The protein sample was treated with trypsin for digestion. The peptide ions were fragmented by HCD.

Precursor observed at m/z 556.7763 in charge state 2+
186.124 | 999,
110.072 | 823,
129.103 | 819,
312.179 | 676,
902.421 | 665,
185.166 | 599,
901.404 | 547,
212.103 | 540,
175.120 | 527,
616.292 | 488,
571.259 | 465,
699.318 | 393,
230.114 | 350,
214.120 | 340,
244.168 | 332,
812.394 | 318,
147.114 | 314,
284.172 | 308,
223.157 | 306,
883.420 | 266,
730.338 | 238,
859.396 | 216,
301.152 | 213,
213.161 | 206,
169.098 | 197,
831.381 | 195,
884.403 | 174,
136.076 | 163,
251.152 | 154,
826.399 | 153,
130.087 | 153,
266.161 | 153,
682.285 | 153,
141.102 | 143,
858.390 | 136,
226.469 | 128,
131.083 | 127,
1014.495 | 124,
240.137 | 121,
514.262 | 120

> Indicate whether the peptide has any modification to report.
None.

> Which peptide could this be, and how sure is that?
ASAALQGSDHR
Match confidence: 99%

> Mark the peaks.
110.07 imm H
131.08 a2
175.12 y1
212.10 b3-H2O
230.11 b3
301.15 b4
312.18 y2
571.26 y5
682.29 y6-NH3
699.32 y6
812.39 y7

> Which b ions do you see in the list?
b3 and b4.